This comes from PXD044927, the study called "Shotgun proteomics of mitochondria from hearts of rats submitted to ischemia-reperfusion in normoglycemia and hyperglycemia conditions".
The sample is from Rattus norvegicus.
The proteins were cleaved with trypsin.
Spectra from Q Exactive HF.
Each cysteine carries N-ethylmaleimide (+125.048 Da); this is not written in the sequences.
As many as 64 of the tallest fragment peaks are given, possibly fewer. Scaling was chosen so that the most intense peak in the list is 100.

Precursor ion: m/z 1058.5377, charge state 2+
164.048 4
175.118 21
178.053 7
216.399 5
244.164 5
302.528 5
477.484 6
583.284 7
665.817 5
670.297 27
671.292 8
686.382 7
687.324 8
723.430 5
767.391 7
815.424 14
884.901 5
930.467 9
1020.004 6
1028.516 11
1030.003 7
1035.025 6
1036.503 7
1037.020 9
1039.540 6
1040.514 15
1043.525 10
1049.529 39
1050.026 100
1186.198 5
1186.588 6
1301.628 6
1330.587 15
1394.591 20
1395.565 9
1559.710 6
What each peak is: y1 at 175.118 | y5 at 583.284 | y7 at 767.391 | y8 at 930.467 | y11 at 1301.628 | y13 at 1559.710 | b6 at 686.382 | b7 at 815.424 | b10 at 1186.588 | b9-H2O at 1040.514 | prec-H2O 2+ at 1049.529 | prec-NH3 2+ at 1050.026
Rank 1: LSISREEQDKYAIGSYTR (fairly confident, 90%)
Molecular formula: C91H146N26O32; Monoisotopic mass: 2115.0596 Da; Error: +0.6 ppm; Bonds covered: 7 of 17; Protein match: Acetyl-CoA acetyltransferase, mitochondrial (Acat1, P17764); Residues: 201-218; Species: Rattus norvegicus; Observed mass: 2115.061 Da; Order taken from the database: L1-R5, Q8-K10, A12-I13, G14-T17